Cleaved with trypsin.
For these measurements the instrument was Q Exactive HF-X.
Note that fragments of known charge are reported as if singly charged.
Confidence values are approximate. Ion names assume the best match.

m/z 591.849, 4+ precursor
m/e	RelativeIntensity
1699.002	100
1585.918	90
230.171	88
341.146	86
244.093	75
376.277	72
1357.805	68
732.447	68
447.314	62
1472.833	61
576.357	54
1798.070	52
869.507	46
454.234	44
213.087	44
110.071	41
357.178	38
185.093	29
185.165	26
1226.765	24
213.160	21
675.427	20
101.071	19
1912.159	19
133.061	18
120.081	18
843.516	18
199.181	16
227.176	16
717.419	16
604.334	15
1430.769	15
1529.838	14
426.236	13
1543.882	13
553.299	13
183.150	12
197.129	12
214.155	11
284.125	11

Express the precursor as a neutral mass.
Neutral mass: 2363.367 Da; formula: (m/z − 1.00728) × 4.

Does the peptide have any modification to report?
Yes. To report: a TMT 6/10/11-plex tag on K11 and a TMT 6/10/11-plex tag on K17.

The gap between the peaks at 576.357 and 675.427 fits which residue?
The observed gap, 99.070, agrees with the residue mass of valine (V), 99.068.

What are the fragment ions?
y1 (376.277), y2 (447.314), y3 (576.357), y4 (675.427), y5 (732.447), y6 (869.507), y7 (1226.765), y8 (1357.805), y9 (1472.833), y10 (1585.918), y11 (1699.002), y12 (1798.070), b4 (454.234), a2 (183.150), a4 (426.236), int PD-CO (185.093), int LV-CO (185.165), int IL-CO (199.181), int PD (213.087), int LV (213.160), int IL (227.176), int DQ (244.093), int PDQ (341.146), int DQL (357.178), int PDQLV (553.299), int DMK[TMT6plex] (604.334), int LDMK[TMT6plex] (717.419), Q immonium (101.071), H immonium (110.071), whole tag (230.171)

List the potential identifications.
IPDQLVILDMK[TMT6plex]HGVEAK[TMT6plex] [confident, 99%]

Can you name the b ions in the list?
b4.

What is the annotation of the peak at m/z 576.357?
The m/z 576.357 peak is y3, meaning the last 3 residues (EAK), charge 1+.

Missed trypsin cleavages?
1: after K11.

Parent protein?
Transmembrane emp24 domain-containing protein 10 (TMED10, P49755), residues 117 to 133.